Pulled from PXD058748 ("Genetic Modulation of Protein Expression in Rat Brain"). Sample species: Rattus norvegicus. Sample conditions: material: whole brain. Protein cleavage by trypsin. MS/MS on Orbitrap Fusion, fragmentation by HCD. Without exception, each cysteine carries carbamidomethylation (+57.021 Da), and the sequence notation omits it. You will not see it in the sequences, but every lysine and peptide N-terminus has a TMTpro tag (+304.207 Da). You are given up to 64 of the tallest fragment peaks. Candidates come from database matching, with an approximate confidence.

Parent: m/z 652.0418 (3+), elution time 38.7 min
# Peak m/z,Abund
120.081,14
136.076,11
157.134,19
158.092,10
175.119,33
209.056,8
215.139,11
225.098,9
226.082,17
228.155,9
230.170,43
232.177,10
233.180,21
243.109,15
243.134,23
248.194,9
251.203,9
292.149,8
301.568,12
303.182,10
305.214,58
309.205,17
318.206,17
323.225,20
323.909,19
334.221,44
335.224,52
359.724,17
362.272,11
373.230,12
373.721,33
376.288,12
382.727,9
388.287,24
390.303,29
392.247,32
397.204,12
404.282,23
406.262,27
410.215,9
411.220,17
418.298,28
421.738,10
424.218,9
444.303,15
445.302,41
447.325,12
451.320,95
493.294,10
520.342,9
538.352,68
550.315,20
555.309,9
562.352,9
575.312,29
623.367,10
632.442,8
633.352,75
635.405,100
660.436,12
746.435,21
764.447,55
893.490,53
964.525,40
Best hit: TSGTLEAINQPSK
Conf.: very strong
Formula: C72[13C]14H146N18[15N]4O28 | Monoisotopic mass: 1953.1028 Da | Backbone bonds with an ion: 9 of 12 | Protein match: ArfGAP with SH3 domain, ankyrin repeat and PH domain 2 (Asap2, A0A8I6GLF1) | Measured neutral mass: 1953.104 Da | Order not shown by the fragments: T4-L5, I8-Q10
Matched peaks: 215.139 (internal-TL) | 243.109 (internal-NQ) | 243.134 (internal-LE) | 305.214 (tag ion) | 318.206 (y3^2+) | 373.230 (y4-H2O^2+) | 373.721 (y4-NH3^2+) | 406.262 (b1) | 451.320 (y1) | 493.294 (b2) | 520.342 (y2-H2O) | 538.352 (y2) | 550.315 (b3) | 633.352 (b4-H2O) | 635.405 (y3) | 746.435 (b5-H2O) | 764.447 (b5) | 893.490 (b6) | 964.525 (b7)